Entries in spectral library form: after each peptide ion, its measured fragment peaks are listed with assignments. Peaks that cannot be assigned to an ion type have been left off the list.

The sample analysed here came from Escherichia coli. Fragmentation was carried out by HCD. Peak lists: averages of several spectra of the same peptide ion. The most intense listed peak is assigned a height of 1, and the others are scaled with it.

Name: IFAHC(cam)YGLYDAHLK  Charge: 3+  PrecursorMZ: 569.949
  mz 120.081 | intensity 0.882 | id F immonium
  mz 129.102 | intensity 0.604 | id y1-H2O
  mz 130.086 | intensity 0.164 | id y1-NH3
  mz 136.076 | intensity 1.000 | id Y immonium
  mz 147.113 | intensity 0.262 | id y1
  mz 233.165 | intensity 0.274 | id a2
  mz 260.197 | intensity 0.165 | id y2
  mz 324.130 | intensity 0.153 | id int(DAH)
  mz 356.170 | intensity 0.100 | id int(FAH)
  mz 369.134 | intensity 0.100 | id int(AHC(cam))
  mz 397.255 | intensity 0.168 | id y3
  mz 468.293 | intensity 0.285 | id y4
  mz 583.321 | intensity 0.285 | id y5
  mz 746.381 | intensity 0.382 | id y6
  mz 849.365 | intensity 0.217 | id b7
  mz 916.485 | intensity 0.113 | id y8
  mz 1079.541 | intensity 0.142 | id y9
  mz 1239.581 | intensity 0.107 | id y10
Estimated confidence: 0.99

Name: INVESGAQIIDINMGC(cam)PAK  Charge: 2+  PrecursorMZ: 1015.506
  mz 141.102 | intensity 0.122 | id int(PA-CO)
  mz 147.112 | intensity 0.170 | id y1
  mz 169.097 | intensity 0.173 | id int(PA)
  mz 200.139 | intensity 0.112 | id a2
  mz 201.123 | intensity 0.122 | id y2-NH3
  mz 211.108 | intensity 0.134 | id b2-NH3
  mz 214.154 | intensity 0.130 | id int(QI-CO)
  mz 228.134 | intensity 1.000 | id b2
  mz 242.150 | intensity 0.157 | id int(QI)
  mz 315.203 | intensity 0.640 | id y3
  mz 327.202 | intensity 0.205 | id b3
  mz 344.156 | intensity 0.140 | id int(SGAQ)
  mz 475.233 | intensity 0.146 | id y4
  mz 532.255 | intensity 0.249 | id y5
  mz 663.290 | intensity 0.148 | id y6
  mz 777.341 | intensity 0.224 | id y7
  mz 799.383 | intensity 0.341 | id b8
  mz 890.415 | intensity 0.164 | id y8
  mz 1005.444 | intensity 0.260 | id y9
  mz 1118.527 | intensity 0.336 | id y10
  mz 1231.622 | intensity 0.175 | id y11
Estimated confidence: 0.99

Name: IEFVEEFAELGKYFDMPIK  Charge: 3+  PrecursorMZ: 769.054
  mz 183.151 | intensity 0.595 | id int(PI-CO)
  mz 211.146 | intensity 0.354 | id int(PI)
  mz 215.141 | intensity 1.000 | id a2
  mz 219.151 | intensity 0.327 | id int(FV-CO)
  mz 229.120 | intensity 0.130 | id int(VE)
  mz 243.135 | intensity 0.979 | id b2
  mz 247.146 | intensity 0.152 | id int(FV)
  mz 357.253 | intensity 0.396 | id y3
  mz 390.206 | intensity 0.187 | id b3
  mz 488.294 | intensity 0.395 | id y4
  mz 908.952 | intensity 0.253 | id y15^2+
  mz 913.458 | intensity 0.224 | id y7
  mz 958.488 | intensity 0.165 | id y16^2+
  mz 1032.021 | intensity 0.208 | id y17^2+
  mz 1098.574 | intensity 0.408 | id y9
  mz 1211.656 | intensity 0.254 | id y10
  mz 1340.699 | intensity 0.168 | id y11
  mz 1411.738 | intensity 0.191 | id y12
Estimated confidence: 0.99

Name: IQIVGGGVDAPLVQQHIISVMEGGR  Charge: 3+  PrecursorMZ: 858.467
  mz 183.149 | intensity 0.093 | id int(PL-CO)
  mz 211.144 | intensity 0.123 | id int(PL)
  mz 214.155 | intensity 0.096 | id a2
  mz 225.123 | intensity 0.189 | id b2-NH3
  mz 228.134 | intensity 0.059 | id int(VQ)
  mz 242.150 | intensity 1.000 | id b2
  mz 284.124 | intensity 0.041 | id int(DAP)
  mz 289.162 | intensity 0.152 | id y3
  mz 310.212 | intensity 0.069 | id int(PLV)
  mz 355.234 | intensity 0.244 | id b3
  mz 418.204 | intensity 0.054 | id y4
  mz 438.275 | intensity 0.051 | id int(PLVQ)
  mz 549.243 | intensity 0.110 | id y5
  mz 648.313 | intensity 0.055 | id y6
  mz 703.391 | intensity 0.054 | id int(PLVQQH)
  mz 735.345 | intensity 0.217 | id y7
  mz 832.451 | intensity 0.156 | id y15^2+
  mz 848.429 | intensity 0.228 | id y8
  mz 867.969 | intensity 0.085 | id y16^2+
  mz 961.513 | intensity 0.145 | id y9
  mz 1060.551 | intensity 0.066 | id y21^2+
  mz 1098.572 | intensity 0.173 | id y10
  mz 1226.632 | intensity 0.107 | id y11
  mz 1337.668 | intensity 0.047 | id y12-NH3
  mz 1354.690 | intensity 0.157 | id y12
  mz 1453.758 | intensity 0.071 | id y13
  mz 1663.898 | intensity 0.138 | id y15
Estimated confidence: 0.99